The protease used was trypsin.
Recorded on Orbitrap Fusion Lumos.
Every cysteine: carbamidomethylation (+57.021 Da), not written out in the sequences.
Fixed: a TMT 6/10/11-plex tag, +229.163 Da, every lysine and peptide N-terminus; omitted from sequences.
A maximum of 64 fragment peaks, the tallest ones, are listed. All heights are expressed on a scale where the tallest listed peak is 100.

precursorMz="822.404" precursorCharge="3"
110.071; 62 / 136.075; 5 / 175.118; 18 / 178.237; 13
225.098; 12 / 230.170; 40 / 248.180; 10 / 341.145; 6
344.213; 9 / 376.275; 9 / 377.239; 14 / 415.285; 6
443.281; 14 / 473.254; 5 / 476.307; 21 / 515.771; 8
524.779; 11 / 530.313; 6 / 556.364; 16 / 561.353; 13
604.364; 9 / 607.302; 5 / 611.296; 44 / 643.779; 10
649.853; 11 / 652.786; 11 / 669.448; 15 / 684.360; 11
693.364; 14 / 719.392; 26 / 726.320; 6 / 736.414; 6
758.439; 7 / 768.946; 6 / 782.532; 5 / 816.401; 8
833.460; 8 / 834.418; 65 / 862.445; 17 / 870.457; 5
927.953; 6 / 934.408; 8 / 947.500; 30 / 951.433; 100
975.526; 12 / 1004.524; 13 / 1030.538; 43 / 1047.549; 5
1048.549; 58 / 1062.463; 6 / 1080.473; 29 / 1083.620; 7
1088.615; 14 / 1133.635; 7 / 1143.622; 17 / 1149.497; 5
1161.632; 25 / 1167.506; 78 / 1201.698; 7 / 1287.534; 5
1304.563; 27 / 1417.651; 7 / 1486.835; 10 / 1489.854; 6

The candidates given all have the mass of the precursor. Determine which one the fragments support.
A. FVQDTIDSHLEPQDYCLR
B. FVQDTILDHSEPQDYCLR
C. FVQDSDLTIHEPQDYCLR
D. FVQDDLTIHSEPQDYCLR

D, peptide FVQDDLTIHSEPQDYCLR. A count of matched b and y ions gives 14 for A, 17 for B, 12 for C and 21 for D.

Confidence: 0.99
Assignments:
110.071: Imm-H
136.075: Imm-Y
175.118: y1
225.098: int. HS
230.170: cleaved tag
341.145: int. PQD
377.239: b1
476.307: b2
604.364: b3
611.296: y4
643.779: y10-H2O 2+
649.853: b9 2+
652.786: y10 2+
684.360: b10-H2O 2+
693.364: b10 2+
719.392: b4
726.320: y5
816.401: y13 2+
834.418: b5
927.953: b14 2+
934.408: y7-NH3
947.500: b6
951.433: y7
1030.538: b7-H2O
1048.549: b7
1062.463: y8-H2O
1080.473: y8
1133.635: a8
1143.622: b8-H2O
1149.497: y9-H2O
1161.632: b8
1167.506: y9
1287.534: y10-NH3
1304.563: y10
1417.651: y11